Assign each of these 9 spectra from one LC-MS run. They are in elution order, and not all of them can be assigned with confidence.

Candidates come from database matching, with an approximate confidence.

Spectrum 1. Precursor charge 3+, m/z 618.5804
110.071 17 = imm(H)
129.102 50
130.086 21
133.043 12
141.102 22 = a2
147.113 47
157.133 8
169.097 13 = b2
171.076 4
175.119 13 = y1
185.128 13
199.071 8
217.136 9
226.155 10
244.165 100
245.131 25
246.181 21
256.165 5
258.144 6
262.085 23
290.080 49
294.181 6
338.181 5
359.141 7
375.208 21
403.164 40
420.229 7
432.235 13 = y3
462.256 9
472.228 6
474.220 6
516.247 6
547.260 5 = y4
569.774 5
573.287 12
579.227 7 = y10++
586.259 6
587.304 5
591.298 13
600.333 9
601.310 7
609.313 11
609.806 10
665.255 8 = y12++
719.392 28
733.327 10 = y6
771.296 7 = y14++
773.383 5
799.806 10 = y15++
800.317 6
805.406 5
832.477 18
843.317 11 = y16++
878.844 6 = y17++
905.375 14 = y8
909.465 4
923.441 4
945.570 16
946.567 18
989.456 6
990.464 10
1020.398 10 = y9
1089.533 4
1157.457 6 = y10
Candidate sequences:
1. PASGPDGDHDGDGEDWAR (prob. 0.99)
Mods: none
Elemental formula: C75H104N24O32
Calculated mass: 1852.7248 Da
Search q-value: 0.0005
Observed mass: 1852.719 Da

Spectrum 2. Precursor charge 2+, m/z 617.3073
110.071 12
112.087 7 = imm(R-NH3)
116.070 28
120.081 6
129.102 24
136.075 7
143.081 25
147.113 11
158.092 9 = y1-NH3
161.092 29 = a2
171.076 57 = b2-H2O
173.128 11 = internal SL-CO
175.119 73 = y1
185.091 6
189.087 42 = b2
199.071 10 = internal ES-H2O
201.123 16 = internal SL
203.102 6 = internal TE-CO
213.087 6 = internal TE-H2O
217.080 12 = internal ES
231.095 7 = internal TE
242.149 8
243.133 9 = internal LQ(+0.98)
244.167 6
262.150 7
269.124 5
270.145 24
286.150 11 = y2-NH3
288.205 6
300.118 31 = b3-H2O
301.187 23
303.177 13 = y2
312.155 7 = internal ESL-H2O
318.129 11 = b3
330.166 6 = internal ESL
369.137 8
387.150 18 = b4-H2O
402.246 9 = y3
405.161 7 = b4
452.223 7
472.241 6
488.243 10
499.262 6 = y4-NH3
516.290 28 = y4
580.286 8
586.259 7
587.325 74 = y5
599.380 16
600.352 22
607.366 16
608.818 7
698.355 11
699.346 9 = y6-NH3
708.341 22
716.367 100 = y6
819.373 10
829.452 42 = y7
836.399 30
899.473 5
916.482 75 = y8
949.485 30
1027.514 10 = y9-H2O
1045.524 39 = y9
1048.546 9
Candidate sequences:
1. STESLQ(+0.98)ANVQR (prob. 0.99)
Mods: deamidation on Q6
Elemental formula: C49H84N16O21
Calculated mass: 1232.5997 Da
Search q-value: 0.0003
Observed mass: 1232.600 Da

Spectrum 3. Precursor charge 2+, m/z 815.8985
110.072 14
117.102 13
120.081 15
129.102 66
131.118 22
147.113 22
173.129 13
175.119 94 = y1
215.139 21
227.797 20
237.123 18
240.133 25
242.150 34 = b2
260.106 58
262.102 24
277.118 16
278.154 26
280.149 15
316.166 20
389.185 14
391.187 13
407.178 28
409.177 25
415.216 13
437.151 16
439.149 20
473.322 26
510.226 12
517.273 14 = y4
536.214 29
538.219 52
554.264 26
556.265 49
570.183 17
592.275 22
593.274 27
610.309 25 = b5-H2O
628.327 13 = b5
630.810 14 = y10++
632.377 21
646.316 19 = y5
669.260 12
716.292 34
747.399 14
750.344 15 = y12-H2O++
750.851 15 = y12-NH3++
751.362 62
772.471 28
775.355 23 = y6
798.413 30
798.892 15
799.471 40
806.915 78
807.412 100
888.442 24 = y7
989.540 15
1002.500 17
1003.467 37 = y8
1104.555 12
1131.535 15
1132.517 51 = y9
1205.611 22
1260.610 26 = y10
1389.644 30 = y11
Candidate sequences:
1. LQEKEDLQ(+0.98)ELNDR (prob. 0.99)
Mods: deamidation on Q8
Elemental formula: C67H111N19O28
Calculated mass: 1629.7846 Da
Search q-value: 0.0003
Observed mass: 1629.782 Da

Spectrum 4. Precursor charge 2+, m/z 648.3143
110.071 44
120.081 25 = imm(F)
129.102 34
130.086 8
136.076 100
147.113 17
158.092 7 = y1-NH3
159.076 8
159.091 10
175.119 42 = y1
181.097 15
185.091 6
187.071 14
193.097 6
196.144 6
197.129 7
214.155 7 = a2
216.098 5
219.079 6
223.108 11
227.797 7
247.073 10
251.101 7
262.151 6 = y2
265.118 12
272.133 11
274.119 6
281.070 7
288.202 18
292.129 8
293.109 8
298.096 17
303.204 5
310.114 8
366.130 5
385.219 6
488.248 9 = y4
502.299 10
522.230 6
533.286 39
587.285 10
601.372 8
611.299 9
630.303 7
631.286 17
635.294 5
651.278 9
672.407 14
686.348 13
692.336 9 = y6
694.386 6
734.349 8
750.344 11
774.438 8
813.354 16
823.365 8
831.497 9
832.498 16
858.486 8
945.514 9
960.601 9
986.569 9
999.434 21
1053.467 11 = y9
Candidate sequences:
1. QLTEMGFPESR at M+1 (prob. 0.75)
Observed mass: 1294.614 Da (M+1 peak)

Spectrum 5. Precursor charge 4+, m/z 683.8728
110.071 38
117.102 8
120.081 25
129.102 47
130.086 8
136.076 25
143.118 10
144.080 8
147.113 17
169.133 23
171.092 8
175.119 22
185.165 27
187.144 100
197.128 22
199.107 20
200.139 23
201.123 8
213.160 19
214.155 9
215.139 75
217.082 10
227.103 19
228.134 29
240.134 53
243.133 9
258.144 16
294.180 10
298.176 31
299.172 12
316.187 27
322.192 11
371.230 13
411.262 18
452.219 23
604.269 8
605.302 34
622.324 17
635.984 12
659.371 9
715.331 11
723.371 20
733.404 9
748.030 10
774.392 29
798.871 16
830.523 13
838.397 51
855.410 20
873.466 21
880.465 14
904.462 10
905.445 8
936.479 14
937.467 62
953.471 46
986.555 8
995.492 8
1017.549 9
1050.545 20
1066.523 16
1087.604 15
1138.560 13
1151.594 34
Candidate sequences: unassigned
Observed mass: 2731.462 Da

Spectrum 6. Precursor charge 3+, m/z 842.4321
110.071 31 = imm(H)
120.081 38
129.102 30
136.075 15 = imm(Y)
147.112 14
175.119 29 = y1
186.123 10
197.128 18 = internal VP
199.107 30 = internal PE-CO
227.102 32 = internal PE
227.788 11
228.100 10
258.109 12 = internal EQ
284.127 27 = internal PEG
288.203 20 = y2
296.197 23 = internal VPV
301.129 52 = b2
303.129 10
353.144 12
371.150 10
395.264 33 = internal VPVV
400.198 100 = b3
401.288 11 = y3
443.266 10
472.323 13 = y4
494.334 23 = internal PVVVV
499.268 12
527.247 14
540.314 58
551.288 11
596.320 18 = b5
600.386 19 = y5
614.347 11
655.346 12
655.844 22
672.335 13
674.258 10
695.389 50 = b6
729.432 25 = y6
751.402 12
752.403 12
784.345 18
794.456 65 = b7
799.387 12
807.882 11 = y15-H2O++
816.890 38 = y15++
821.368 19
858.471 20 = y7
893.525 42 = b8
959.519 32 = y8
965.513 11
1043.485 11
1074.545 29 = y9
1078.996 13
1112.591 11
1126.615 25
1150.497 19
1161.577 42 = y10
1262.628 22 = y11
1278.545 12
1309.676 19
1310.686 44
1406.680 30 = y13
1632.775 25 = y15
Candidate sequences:
1. YHVPVVVVPEGSTSDTQ(+0.98)EQAILR (prob. 0.99)
Mods: deamidation on Q17
Elemental formula: C111H177N29O38
Calculated mass: 2524.2809 Da
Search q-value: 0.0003
Observed mass: 2524.274 Da

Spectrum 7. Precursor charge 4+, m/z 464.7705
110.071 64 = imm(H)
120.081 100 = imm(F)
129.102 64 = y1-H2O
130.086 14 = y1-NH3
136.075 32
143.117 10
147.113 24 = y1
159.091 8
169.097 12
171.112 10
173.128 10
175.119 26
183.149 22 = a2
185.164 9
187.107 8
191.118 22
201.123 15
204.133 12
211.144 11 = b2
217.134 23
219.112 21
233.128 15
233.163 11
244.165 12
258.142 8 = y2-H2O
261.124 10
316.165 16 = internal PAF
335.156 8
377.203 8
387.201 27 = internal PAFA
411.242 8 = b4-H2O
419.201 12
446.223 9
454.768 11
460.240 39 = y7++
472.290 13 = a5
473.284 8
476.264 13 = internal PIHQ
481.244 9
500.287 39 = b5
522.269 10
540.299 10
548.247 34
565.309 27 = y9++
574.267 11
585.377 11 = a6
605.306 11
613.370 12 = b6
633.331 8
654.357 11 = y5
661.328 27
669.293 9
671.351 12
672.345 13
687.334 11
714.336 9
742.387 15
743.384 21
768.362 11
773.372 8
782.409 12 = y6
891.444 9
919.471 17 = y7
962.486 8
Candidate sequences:
1. LPAFALIPIHQLQHEK at M+1 (prob. 0.99)
Mods: none
Elemental formula: C88H139N23O21
Calculated mass: 1854.0516 Da
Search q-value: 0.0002
Observed mass: 1855.053 Da (M+1 peak)

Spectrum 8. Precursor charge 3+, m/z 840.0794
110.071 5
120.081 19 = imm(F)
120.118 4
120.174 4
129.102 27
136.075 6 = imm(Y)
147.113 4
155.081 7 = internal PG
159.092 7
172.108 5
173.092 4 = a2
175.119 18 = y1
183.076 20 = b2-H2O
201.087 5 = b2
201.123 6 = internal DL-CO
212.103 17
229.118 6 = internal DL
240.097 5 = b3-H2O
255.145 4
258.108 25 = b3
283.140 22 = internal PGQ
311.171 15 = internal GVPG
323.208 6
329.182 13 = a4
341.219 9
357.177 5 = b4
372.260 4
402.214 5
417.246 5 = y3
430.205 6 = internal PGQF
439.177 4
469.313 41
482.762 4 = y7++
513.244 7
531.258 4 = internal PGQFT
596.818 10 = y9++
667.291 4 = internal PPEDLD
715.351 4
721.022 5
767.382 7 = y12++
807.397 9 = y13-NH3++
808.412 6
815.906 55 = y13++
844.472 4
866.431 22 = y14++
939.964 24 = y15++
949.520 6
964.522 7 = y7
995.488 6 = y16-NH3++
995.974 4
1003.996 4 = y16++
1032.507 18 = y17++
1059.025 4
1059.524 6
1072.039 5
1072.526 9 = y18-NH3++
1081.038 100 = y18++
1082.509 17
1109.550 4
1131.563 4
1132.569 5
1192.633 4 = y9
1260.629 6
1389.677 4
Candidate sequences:
1. EAGVPGQFTPPEDLDRVYELER at M+1 (prob. 0.99)
Mods: none
Elemental formula: C111H169N29O38
Calculated mass: 2516.2183 Da
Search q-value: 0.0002
Observed mass: 2517.216 Da (M+1 peak)

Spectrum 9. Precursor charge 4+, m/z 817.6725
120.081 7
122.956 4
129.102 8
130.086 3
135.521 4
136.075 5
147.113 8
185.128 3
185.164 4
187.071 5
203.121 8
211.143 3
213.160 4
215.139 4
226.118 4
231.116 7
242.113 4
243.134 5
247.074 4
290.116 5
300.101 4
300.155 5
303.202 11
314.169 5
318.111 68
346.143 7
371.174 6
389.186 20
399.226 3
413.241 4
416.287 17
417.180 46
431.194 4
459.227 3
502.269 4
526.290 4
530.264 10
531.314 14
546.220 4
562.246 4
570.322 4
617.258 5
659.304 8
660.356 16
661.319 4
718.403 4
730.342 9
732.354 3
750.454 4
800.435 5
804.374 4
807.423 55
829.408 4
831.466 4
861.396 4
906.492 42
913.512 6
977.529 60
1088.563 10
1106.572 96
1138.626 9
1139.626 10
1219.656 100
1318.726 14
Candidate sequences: none found
Observed mass: 3266.661 Da

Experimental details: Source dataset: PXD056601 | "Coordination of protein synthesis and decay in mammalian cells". Species sampled: Mus musculus. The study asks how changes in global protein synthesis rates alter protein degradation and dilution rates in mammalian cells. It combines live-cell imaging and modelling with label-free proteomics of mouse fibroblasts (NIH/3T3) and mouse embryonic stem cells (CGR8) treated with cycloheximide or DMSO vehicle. FASP digestion (TCEP reduction, iodoacetamide alkylation, trypsin/LysC), C18 StageTip desalting; nanoLC on 50 cm C18 column, 150 min gradient, Orbitrap Exploris 480, data-dependent HCD acquisition, label-free quantification. The digest was prepared with trypsin. Spectra were acquired by HCD fragmentation; the instrument was Orbitrap Exploris 480.